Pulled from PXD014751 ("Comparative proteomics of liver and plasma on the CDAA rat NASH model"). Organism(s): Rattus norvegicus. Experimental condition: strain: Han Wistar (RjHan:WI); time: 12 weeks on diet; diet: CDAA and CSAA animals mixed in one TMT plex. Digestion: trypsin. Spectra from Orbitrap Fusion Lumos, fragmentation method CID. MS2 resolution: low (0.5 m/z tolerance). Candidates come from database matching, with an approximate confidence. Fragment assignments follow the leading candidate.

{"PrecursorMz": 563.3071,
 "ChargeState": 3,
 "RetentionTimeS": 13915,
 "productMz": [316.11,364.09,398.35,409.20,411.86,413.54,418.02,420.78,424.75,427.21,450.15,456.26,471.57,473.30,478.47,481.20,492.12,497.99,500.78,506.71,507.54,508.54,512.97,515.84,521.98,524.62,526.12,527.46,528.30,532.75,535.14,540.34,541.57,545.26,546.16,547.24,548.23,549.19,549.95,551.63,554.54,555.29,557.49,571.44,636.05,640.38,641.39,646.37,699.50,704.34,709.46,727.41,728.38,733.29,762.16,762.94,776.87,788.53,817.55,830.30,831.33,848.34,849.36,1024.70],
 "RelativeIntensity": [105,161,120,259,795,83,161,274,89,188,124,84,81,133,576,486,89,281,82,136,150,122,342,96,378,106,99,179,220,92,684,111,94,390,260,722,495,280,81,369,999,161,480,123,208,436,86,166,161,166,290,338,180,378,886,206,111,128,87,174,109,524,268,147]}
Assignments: 418.02 = y3 +DHF, 547.24 = y4 +E, 646.37 = y5 +V, 733.29 = y6 +S, 848.34 = y7 +D, 424.75 = y7^2, 481.20 = y8^2 +I, 524.62 = y9^2 +S, 456.26 = b2 +[TMT6plex]-LI, 527.46 = b3 +A, 640.38 = b4 +L, 727.41 = b5 +S, 420.78 = b6^2 +I, 478.47 = b7^2 +D, 521.98 = b8^2 +S, 571.44 = b9^2 +V, 636.05 = b10^2 +E, 762.16 = b12^2 +DH, 709.46 = b5-18, 411.86 = b6-18^2, 512.97 = b8-18^2, 699.50 = a5, 557.49 = precursor-18^3, 641.39 = b4+i, 728.38 = b5+i, 849.36 = y7+i
Candidate: [TMT6plex]-LIALSIDSVEDHF
Confidence: almost certain, 99%
Close rivals: none
Modifications: a TMT 6/10/11-plex tag on the N-terminus; Calculated mass: 1686.9031 Da; Precursor error: -2.2 ppm; Cleavages seen: 10 of 12; Specificity: one end was not made by the enzyme; Residues whose order the peaks leave open: L1-I2, D11-H12